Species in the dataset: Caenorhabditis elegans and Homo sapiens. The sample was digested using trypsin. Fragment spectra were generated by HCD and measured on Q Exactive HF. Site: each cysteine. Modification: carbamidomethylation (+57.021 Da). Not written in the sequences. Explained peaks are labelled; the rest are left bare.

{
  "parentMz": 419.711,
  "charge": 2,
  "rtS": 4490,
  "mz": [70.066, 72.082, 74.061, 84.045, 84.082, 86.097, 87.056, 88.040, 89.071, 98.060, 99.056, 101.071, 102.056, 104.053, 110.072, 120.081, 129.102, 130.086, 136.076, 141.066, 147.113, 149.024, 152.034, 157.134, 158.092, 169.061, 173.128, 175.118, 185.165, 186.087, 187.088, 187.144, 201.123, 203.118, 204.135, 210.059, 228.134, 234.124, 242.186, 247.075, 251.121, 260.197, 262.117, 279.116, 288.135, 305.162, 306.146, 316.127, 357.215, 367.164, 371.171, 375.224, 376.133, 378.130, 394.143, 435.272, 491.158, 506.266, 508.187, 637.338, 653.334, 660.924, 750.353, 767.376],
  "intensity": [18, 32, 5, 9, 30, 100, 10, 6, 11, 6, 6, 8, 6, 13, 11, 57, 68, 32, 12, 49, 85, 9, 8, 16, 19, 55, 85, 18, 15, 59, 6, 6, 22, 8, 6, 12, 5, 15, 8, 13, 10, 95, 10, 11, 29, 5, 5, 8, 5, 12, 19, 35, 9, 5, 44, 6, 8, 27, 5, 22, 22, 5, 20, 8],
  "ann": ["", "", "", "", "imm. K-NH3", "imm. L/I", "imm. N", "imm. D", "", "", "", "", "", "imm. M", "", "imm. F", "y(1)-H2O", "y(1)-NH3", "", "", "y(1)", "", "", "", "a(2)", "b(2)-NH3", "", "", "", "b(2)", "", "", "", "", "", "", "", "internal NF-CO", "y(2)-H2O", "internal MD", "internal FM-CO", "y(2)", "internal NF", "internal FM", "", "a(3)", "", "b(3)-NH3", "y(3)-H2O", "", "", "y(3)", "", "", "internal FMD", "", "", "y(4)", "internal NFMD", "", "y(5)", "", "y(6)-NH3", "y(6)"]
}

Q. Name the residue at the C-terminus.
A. Residue: lysine (K).

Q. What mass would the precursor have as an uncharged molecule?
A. Computed: 837.407 Da. Method: (m/z − 1.00728) × 2.

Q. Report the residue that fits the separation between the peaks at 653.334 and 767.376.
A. Peak-to-peak difference 114.042; matches asparagine (N), residue mass 114.043.

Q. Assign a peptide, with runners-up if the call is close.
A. ANFMDLK (prob. 99%)

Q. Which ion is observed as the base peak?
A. The ion at m/z 86.097 is imm. L/I, corresponding to the immonium ion of leucine or isoleucine.

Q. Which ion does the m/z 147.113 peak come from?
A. The peak at m/z 147.113 is y(1): the last residue (K), charge 1+.

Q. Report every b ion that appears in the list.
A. b2.

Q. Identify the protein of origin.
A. V-type proton ATPase 116 kDa subunit a 2 (vha-5, G5EEK9, Caenorhabditis elegans), residues 122 to 128.